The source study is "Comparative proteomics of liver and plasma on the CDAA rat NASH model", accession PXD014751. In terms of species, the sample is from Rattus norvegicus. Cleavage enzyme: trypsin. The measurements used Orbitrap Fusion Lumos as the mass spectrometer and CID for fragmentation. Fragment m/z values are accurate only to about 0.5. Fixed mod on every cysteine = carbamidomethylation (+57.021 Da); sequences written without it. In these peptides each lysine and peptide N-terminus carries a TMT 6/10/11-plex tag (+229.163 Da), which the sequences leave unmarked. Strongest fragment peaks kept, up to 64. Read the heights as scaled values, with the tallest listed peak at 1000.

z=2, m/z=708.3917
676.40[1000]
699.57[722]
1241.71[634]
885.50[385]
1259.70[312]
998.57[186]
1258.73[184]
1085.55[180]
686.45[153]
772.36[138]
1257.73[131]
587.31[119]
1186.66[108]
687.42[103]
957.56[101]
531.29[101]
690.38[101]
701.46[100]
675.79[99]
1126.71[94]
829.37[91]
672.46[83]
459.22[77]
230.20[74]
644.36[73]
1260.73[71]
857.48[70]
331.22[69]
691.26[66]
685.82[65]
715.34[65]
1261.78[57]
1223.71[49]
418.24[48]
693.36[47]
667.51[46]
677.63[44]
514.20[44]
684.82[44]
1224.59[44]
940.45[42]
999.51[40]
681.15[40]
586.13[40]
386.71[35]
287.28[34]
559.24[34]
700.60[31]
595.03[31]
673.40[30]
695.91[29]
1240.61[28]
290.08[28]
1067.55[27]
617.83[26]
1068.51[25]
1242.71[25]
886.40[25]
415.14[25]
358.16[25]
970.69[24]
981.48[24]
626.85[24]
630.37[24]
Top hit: TQQQGILQDR
Confidence: 0.99
Modifications: only the fixed ones
Chemical formula: C56[13C]4H103N18[15N]O20
Calculated monoisotopic mass: 1414.7731 Da
Mass error: -3.0 ppm
Share of listed intensity explained: 52%
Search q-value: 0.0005
Protein: Tyrosine-protein phosphatase non-receptor type 6 (Ptpn6, P81718)
Protein positions: 82-91
Observed mass: 1414.769 Da
Termini: one end was not made by the enzyme
Order not fixed by the main ion series: none
Labelled peaks: {"y2": 290.08, "b1": 331.22, "y3": 418.24, "b2": 459.22, "y4-17": 514.20, "y4": 531.29, "a3": 559.24, "b3": 587.31, "y5": 644.36, "precursor-18^2": 699.57, "y6": 701.46, "b4": 715.34, "b5": 772.36, "y7": 829.37, "a6": 857.48, "b6": 885.50, "b6 isotope": 886.40, "y8-17": 940.45, "y8": 957.56, "b7-17": 981.48, "b7": 998.57, "b7 isotope": 999.51, "y9-18": 1067.55, "y9": 1085.55, "b8": 1126.71, "b9-18": 1223.71, "b9": 1241.71, "b9 isotope": 1242.71}